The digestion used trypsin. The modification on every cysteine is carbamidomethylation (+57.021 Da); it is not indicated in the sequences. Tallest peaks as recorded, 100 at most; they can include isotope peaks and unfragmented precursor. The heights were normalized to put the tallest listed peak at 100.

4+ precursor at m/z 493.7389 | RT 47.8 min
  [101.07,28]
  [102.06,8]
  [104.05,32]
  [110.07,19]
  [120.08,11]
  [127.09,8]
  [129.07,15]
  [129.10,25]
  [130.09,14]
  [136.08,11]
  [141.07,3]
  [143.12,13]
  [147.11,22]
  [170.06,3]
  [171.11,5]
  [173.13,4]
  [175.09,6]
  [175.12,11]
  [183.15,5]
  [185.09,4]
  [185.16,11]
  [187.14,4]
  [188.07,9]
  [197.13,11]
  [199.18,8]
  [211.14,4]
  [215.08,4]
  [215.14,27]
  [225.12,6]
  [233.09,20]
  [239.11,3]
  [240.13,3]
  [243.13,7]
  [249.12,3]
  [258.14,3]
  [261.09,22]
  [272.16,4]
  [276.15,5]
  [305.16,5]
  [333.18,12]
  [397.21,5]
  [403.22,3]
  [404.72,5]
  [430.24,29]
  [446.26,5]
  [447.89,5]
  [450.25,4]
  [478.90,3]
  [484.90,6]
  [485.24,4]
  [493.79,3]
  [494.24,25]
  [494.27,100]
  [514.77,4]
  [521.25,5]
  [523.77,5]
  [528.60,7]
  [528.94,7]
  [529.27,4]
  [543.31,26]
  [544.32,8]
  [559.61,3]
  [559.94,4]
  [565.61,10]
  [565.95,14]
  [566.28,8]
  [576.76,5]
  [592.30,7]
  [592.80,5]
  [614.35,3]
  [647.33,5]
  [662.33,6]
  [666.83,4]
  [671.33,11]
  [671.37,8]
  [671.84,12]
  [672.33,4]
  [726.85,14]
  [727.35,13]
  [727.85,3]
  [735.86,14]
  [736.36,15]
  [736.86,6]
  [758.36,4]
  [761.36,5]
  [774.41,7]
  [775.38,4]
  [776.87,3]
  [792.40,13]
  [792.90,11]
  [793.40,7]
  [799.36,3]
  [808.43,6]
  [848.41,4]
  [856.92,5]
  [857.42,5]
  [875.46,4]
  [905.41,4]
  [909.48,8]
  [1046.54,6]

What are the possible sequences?
GAMELEGTHHTHGAPLGEK
Confidence: firm

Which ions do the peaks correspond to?
104.05 (imm(M)); 101.07 (a2); 215.14 (internal EL-CO); 543.31 (y5); 129.10 (y1-H2O); 261.09 (internal ME); 147.11 (y1); 233.09 (internal ME-CO); 110.07 (imm(H)); 129.07 (b2); 736.36 (y14++ M+1); 130.09 (y1-NH3); 735.86 (y14++); 726.85 (y14-H2O++); 792.40 (y15++); 143.12 (internal LG-CO); 727.35 (y14-H2O++ M+1); 671.84 (y13++ M+1); 333.18 (y3); 792.90 (y15++ M+1); 671.33 (y13++); 671.37 (y7); 909.48 (y9); 544.32 (y5 M+1); 102.06 (imm(E)); 528.94 (y15+++ M+1); 592.30 (y11++); 793.40 (y15++ M+2); 528.60 (y15+++); 243.13 (internal EL); 662.33 (y13-H2O++); 225.12 (internal EL-H2O); 1046.54 (y10); 736.86 (y14++ M+2); 808.43 (y8); 523.77 (y10++); 183.15 (internal PL-CO); 171.11 (internal LG); 447.89 (y13+++); 857.42 (y16++ M+1); 856.92 (y16++); 404.72 (y8++); 446.26 (y4); 397.21 (internal PLGE); 592.80 (y11++ M+1); 276.15 (y2); 272.16 (y5++); 672.33 (y13++ M+2); 211.14 (internal PL); 848.41 (y16-NH3++); 529.27 (y15+++ M+2); 514.77 (y10-H2O++); 239.11 (internal TH); 258.14 (y2-H2O); 614.35 (y6); 727.85 (y14-H2O++ M+2)

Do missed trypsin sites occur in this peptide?
No missed cleavages.

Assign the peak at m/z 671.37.
m/z 671.37, ion y7, the last 7 residues (GAPLGEK), charge 1+.

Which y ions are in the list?
y1, y2, y3, y4, y5, y6, y7, y8, y9, y10, y11, y13, y14, y15 and y16.